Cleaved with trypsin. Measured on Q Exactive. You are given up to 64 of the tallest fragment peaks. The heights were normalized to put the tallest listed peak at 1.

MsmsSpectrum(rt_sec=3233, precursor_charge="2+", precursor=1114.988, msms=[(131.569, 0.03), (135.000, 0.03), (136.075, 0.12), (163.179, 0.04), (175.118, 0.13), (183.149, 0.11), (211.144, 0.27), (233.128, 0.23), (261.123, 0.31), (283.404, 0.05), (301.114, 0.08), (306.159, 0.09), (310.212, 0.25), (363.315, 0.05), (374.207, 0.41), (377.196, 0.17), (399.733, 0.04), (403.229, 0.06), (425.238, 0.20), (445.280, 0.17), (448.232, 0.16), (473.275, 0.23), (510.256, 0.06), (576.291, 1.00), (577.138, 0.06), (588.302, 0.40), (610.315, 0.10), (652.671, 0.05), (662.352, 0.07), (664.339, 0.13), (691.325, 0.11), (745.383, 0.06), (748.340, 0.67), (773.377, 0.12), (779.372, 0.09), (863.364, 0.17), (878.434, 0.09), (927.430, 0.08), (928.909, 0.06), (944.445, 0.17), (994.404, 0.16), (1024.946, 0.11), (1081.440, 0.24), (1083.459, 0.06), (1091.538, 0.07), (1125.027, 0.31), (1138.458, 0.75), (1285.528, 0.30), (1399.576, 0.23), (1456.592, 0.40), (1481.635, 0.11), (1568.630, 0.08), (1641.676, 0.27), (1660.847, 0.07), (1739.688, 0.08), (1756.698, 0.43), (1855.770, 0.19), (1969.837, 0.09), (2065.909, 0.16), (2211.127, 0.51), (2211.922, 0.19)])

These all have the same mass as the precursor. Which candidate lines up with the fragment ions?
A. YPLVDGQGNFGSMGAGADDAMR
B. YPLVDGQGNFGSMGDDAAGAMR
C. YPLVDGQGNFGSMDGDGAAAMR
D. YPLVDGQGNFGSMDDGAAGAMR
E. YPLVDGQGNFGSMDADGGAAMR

Select C (YPLVDGQGNFGSMDGDGAAAMR). Matched b and y ions: 20 for A, 22 for B, 25 for C, 23 for D and 23 for E.

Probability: 99%
Fragment ions: 576.29 is y6, 1138.46 is y12, 748.34 is y8, 1756.70 is y18, 374.21 is b3, 1456.59 is y15, 588.30 is b5, 261.12 is b2, 1285.53 is y13, 1641.68 is y17, 211.14 is internal PL, 310.21 is internal PLV, 1081.44 is y11, 233.13 is a2, 473.28 is b4, 1399.58 is y14, 425.24 is internal PLVD, 1855.77 is y19, 377.20 is y3, 863.36 is y9, 445.28 is a4, 944.45 is b9, 448.23 is y4, 994.40 is y10, 2065.91 is y21, 175.12 is y1, 773.38 is b7, 136.08 is Y immonium, 1024.95 is y21-NH3++, 1481.64 is b14, 183.15 is internal PL-CO, 691.33 is y7, 610.32 is internal PLVDGQ, 306.16 is y2, 301.11 is internal DGQ, 745.38 is a7